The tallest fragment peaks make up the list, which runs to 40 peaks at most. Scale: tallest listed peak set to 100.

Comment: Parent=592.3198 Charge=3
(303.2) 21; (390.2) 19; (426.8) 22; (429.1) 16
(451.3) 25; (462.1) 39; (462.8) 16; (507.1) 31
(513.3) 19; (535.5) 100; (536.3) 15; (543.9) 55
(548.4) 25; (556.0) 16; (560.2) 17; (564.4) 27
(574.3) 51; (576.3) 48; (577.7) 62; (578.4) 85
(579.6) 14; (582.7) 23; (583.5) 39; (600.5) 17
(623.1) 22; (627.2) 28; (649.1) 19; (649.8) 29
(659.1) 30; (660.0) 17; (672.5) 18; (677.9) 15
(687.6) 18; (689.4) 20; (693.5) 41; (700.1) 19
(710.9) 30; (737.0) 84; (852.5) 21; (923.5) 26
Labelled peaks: [(303.2, "y3"), (390.2, "y4"), (576.3, "y5"), (689.4, "y6"), (426.8, "y7²⁺"), (564.4, "y10²⁺"), (543.9, "b7²⁺"), (600.5, "b8²⁺"), (693.5, "b9²⁺"), (737.0, "b10²⁺"), (462.1, "y8²⁺ or b6²⁺"), (852.5, "y7 or b5"), (923.5, "y8 or b6")]
Proposed sequence: [+304.2071]-TIEGFAYLWSGAR [near certain]
Calculated monoisotopic mass: 1773.9375 Da
Error: +0.1 ppm
Share of listed intensity explained: 35%
Bond coverage: 6 of 12
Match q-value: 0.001
From protein: Heterogeneous nuclear ribonucleoprotein U-like protein 1 (HNRNPUL1, Q9BUJ2)
Specificity: one end was not made by the enzyme

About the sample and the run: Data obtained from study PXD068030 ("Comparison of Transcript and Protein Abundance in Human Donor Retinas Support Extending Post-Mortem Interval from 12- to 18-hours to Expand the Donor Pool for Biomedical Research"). Taxon: Homo sapiens. Sample details: material: retina (macular punch inferior to fovea); mixed in multiplex: post-mortem interval 12 h and 18 h, 7 donors; fraction: high pH fraction 33% acetonitrile. The proteins had been digested by trypsin. Acquired on Orbitrap Eclipse with CID. Fragments were measured at unit resolution, so match them within 0.5 m/z.